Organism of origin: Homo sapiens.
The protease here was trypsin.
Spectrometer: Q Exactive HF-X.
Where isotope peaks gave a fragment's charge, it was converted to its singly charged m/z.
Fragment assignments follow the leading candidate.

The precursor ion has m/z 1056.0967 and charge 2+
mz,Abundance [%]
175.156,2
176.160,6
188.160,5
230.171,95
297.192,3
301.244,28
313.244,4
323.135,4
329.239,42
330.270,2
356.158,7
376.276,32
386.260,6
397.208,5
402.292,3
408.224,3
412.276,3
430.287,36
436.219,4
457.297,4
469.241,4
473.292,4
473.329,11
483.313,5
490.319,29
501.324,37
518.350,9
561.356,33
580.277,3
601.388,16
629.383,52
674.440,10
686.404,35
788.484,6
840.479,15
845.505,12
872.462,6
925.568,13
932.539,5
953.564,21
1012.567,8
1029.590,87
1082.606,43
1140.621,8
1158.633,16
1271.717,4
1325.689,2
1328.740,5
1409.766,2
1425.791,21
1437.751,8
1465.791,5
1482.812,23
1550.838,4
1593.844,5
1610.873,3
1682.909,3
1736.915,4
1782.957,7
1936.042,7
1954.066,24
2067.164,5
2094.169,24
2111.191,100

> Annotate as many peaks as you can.
376.28	y1
490.32	y2
561.36	y3
674.44	y4
788.48	y5
845.51	y6
932.54	y7
1029.59	y8
1158.63	y9
1271.72	y10
1328.74	y11
1425.79	y12
1482.81	y13
1610.87	y14
1782.96	y16
329.24	b1
430.29	b2
501.32	b3
629.38	b4
686.40	b5
840.48	b7
953.56	b8
1082.61	b9
1437.75	b13
1550.84	b14
473.29	y2-NH3
1012.57	y8-NH3
1140.62	y9-H2O
1465.79	y13-NH3
1593.84	y14-NH3
412.28	b2-H2O
483.31	b3-H2O
301.24	a1
402.29	a2
473.33	a3
601.39	a4
925.57	a8
1409.77	a13
2111.19	parent
356.16	PSGN internal
397.21	PGLE internal
469.24	PSGNI internal
230.17	cleaved tag

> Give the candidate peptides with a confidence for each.
[+229.1629]-VTAQGPGLEPSGNIANK[+229.1629] (near certain, 99%)

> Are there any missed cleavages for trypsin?
No.